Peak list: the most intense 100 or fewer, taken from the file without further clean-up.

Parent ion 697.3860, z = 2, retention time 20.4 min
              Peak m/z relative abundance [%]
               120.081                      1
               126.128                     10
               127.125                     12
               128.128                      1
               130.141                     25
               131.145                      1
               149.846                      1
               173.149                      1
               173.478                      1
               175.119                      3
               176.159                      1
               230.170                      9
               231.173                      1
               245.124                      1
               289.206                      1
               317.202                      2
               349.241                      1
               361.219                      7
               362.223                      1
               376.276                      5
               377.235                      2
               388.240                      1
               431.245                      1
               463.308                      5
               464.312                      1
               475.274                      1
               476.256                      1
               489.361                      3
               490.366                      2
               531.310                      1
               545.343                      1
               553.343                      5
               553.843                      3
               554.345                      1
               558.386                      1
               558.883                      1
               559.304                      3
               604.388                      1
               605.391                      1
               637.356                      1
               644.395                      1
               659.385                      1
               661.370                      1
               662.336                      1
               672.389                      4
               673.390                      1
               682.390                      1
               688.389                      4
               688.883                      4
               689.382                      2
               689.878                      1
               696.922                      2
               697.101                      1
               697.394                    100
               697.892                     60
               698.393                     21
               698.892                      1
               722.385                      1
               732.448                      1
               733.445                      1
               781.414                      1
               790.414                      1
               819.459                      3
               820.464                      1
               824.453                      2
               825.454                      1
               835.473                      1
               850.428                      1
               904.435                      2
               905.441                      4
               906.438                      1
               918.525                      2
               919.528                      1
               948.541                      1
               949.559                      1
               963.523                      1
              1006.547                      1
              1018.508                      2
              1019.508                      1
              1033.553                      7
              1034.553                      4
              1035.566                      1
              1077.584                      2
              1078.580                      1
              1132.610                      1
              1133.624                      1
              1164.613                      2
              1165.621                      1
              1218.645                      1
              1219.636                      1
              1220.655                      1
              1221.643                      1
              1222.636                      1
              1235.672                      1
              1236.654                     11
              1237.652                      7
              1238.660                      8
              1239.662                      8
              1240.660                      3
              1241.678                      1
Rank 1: (tmt)-SNQLFVDVSR, very high, 99%
Modified residues: a TMT 6/10/11-plex tag on the N-terminus | Molecular formula: C58[13C]4H101N16[15N]O19 | Theoretical neutral mass: 1392.7564 Da | Error: +0.7 ppm | From protein: Pherophorin domain-containing protein (CHLRE_04g232202v5, A0A2K3DV10) | Position in protein: 789-798
Labelled peaks: 175.119 y1+; 361.219 y3+; 722.385 y6+; 835.473 y7+; 963.523 y8+; 317.202 b1+; 431.245 b2+; 559.304 b3+; 672.389 b4+; 819.459 b5+; 918.525 b6+; 1033.553 b7+; 1132.610 b8+; 245.124 y2-NH3+; 289.206 a1+; 531.310 a3+; 644.395 a4+; 688.389 p-H2O++; 120.081 F immonium; 230.170 intact tag; 126.128 reporter; 127.125 reporter; 128.128 reporter; 130.141 reporter; 131.145 reporter; 231.173 intact tag M+1; 362.223 y3+ M+1; 673.390 b4+ M+1; 820.464 b5+ M+1; 919.528 b6+ M+1; 1034.553 b7+ M+1
Probable second peptide in the scan: (tmt)-SASWQDLK(tmt) (2+), giving 376.276 y1+; 388.240 b2+; 475.274 b3+; 489.361 y2+; 604.388 y3+; 732.448 y4+; 904.435 b6+

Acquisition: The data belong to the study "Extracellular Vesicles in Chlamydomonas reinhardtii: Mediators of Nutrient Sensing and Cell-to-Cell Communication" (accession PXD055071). The sample analysed here came from Chlamydomonas reinhardtii. Conditions of this sample: material: extracellular vesicles from culture medium. Protease for the digest: trypsin. How were the spectra acquired? On Orbitrap Fusion, using HCD.